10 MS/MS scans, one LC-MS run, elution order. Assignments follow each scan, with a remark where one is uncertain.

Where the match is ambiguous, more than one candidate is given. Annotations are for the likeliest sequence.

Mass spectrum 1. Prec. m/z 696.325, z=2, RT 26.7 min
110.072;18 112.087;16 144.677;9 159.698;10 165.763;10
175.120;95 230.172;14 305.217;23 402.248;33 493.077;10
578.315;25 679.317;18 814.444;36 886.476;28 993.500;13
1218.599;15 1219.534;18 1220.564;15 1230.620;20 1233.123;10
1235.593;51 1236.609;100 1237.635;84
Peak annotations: -
Assignment: no reliable match

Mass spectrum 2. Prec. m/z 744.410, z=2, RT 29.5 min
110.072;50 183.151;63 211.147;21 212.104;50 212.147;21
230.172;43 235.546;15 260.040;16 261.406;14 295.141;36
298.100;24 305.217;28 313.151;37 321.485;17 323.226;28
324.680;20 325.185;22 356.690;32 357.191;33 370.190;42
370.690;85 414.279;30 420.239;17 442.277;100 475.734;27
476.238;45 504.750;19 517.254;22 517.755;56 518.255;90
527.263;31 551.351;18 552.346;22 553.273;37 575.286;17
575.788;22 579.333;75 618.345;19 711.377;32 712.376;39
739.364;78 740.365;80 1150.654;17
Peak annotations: -
Assignment: unassigned

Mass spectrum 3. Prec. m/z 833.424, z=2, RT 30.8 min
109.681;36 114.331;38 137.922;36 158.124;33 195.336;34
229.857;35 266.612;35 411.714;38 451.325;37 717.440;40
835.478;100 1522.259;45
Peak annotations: -
Assignment: no confident match

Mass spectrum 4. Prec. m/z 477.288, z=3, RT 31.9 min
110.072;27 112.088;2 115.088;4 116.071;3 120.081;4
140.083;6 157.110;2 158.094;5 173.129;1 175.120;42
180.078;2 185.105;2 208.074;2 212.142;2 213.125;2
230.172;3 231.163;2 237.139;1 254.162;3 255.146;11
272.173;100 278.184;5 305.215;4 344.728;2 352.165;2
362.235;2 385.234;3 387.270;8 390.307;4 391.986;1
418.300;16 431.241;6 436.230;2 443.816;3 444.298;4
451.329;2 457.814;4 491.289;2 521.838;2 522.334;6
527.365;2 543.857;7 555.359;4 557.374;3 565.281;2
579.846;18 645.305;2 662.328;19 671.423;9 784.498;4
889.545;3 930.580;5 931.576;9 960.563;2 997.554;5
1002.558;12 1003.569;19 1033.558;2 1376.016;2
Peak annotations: 175.120 -> y1+ +R | 272.173 -> y2+ +P | 231.163 -> b1++ +(tmtpro)-R | 344.728 -> b3++ +LN | 457.814 -> b5++ +IL | 522.334 -> b6++ +E | 579.846 -> b7++ +D | 157.110 -> y1-H2O+ | 158.094 -> y1-NH3+ | 254.162 -> y2-H2O+ | 255.146 -> y2-NH3+ | 557.374 -> b2-NH3+ | 671.423 -> b3-NH3+ | 784.498 -> b4-NH3+ | 112.088 -> imm(R-NH3) | 305.215 -> cleaved tag
Assignment: (tmtpro)-RLNILEDPR, 0.90

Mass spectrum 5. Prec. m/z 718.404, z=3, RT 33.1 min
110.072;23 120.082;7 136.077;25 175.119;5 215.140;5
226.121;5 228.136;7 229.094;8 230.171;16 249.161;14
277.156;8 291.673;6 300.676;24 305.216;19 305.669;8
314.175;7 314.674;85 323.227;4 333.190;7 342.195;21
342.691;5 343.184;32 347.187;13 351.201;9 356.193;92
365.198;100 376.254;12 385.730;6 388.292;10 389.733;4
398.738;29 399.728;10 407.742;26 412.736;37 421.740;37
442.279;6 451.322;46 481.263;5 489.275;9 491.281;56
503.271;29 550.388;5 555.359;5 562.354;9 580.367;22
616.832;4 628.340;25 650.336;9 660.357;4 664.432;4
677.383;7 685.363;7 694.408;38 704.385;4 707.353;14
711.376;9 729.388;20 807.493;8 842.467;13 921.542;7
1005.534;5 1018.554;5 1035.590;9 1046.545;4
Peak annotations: 451.322 -> y1+ +K(tmtpro) | 550.388 -> y2+ +V | 491.281 -> b2+ +(tmtpro)-EG | 628.340 -> b3+ +H | 314.674 -> b3++ | 729.388 -> b4+ +T | 365.198 -> b4++ | 305.669 -> b3-H2O++ | 711.376 -> b4-H2O+ | 356.193 -> b4-H2O++ | 110.072 -> imm(H) | 305.216 -> cleaved tag
Assignment: (tmtpro)-EGHTDM(ox)EILRTVK(tmtpro), 0.35 or (tmtpro)-ANHTIYINNLNEK(tmtpro) selected as M+1, 0.30

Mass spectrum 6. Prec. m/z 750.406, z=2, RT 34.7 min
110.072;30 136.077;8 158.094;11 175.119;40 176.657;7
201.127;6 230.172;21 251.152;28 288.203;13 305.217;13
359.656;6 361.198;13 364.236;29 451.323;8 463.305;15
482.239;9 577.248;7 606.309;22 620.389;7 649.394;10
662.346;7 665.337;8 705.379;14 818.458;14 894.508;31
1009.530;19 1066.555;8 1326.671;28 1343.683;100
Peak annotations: 175.119 -> y1+ +R | 482.239 -> y4+ +SGY | 894.508 -> y8+ | 1009.530 -> y9+ +D | 606.309 -> b3+ +(tmtpro)-ADD | 705.379 -> b4+ +V | 818.458 -> b5+ +I | 158.094 -> y1-NH3+ | 665.337 -> y6-NH3+ | 136.077 -> imm(Y) | 305.217 -> cleaved tag
Assignment: (tmtpro)-ADDVIISSGYR, 0.90

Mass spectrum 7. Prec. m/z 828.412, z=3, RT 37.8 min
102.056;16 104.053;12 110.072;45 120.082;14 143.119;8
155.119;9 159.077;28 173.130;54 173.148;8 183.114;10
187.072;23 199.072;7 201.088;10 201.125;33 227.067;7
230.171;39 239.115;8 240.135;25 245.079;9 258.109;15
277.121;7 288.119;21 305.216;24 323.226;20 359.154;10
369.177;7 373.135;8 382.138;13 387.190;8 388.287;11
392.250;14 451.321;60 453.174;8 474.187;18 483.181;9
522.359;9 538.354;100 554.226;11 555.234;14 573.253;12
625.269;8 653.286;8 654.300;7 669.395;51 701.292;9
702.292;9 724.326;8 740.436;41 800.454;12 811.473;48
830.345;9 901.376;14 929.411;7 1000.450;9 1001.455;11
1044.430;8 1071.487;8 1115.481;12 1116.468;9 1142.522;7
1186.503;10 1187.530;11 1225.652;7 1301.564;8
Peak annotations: -
Assignment: not identified

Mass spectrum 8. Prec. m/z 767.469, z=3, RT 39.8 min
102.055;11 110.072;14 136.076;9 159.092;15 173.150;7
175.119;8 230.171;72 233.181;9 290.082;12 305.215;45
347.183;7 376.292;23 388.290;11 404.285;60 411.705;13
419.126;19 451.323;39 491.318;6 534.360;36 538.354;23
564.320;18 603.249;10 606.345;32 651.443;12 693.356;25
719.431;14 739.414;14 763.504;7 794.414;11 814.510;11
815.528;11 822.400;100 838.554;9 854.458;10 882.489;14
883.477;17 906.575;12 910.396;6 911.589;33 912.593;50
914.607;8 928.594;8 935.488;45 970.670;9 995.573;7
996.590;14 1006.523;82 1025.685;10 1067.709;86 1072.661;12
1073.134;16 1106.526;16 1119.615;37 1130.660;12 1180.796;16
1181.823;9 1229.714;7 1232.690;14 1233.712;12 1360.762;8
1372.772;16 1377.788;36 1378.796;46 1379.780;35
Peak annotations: 451.323 -> y1+ +K(tmtpro) | 970.670 -> y3+ +SK(tmtpro) | 1067.709 -> y4+ +P | 534.360 -> y4++ | 1180.796 -> y5+ +I | 404.285 -> b1+ +(tmtpro)-V | 564.320 -> b2+ +C(cam) | 693.356 -> b3+ +E | 822.400 -> b4+ +E | 935.488 -> b5+ +I | 1006.523 -> b6+ +A | 1119.615 -> b7+ +I | 1232.690 -> b8+ +I | 376.292 -> a1+ | 290.082 -> C(cam)E internal | 419.126 -> C(cam)EE internal | 102.055 -> imm(E) | 305.215 -> cleaved tag
Assignment: (tmtpro)-VC(cam)EEIAIIPSK(tmtpro)K(tmtpro) selected as M+1, 0.90

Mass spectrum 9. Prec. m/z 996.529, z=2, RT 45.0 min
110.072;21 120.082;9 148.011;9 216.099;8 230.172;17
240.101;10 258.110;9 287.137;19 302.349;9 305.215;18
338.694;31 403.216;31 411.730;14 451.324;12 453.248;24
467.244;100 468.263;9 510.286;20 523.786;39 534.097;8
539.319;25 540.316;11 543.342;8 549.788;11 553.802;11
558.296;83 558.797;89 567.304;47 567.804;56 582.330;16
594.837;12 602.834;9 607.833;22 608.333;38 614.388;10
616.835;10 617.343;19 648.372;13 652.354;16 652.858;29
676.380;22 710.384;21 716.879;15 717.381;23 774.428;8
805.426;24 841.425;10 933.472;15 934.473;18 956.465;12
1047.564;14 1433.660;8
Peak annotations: -
Assignment: no peptide assigned

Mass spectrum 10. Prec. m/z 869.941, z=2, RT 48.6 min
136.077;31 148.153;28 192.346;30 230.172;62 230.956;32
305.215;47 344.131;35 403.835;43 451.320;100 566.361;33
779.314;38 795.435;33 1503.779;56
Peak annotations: -
Assignment: no reliable match

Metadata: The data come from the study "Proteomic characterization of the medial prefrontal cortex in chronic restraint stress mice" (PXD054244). The sample was sourced from Mus musculus. Proteins were proteolysed with trypsin. Mass spectrometer used: Orbitrap Fusion Lumos.